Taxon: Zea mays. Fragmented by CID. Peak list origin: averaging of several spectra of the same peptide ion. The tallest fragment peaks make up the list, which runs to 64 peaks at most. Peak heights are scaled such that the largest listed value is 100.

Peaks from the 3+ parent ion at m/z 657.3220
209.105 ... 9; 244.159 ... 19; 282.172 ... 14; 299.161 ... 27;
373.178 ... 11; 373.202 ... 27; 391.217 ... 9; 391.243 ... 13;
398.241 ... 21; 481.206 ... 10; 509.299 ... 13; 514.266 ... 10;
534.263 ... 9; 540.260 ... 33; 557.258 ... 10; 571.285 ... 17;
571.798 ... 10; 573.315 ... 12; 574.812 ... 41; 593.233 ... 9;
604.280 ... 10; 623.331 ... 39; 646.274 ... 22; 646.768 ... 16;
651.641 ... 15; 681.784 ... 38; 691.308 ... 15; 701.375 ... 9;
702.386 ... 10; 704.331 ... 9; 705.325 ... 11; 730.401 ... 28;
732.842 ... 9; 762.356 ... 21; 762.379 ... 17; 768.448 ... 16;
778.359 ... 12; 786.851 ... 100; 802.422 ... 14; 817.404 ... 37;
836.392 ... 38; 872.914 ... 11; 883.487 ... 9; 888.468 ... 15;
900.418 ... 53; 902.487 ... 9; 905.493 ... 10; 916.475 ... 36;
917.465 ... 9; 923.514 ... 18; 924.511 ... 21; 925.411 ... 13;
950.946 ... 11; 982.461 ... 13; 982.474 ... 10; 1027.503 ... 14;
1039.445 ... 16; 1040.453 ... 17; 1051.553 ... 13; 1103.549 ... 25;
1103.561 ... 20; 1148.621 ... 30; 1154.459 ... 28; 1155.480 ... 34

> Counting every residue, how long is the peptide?
Peptide length = 20 residues.

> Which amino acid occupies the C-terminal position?
That is arginine (R).

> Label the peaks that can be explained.
604.28 [y5]; 691.31 [y6]; 762.36 [y7]; 925.41 [y8]; 982.46 [y9]; 1039.45 [y10]; 1154.46 [y11]; 646.27 [y12++]; 681.78 [y13++]; 786.85 [y15++]; 836.39 [y16++]; 900.42 [y18++]; 299.16 [b4]; 398.24 [b5]; 373.18 [y7-NH3++]; 778.36 [y15-NH3++]; 1027.50 [b12-H2O]; 514.27 [b12-H2O++]; 651.64 [p-NH3+++]; 534.26 [internal PLAHD]; 646.77 [y12++ M+1]; 1040.45 [y10 M+1]; 1155.48 [y11 M+1]

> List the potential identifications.
AVGAVPLAHDGGYASGGWER - near certain

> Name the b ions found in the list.
b4 and b5.

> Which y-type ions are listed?
y5, y6, y7, y8, y9, y10, y11, y12, y13, y15, y16 and y18.

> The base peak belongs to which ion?
The ion at m/z 786.851 is y15++, corresponding to the last 15 residues (PLAHDGGYASGGWER), charge 2+.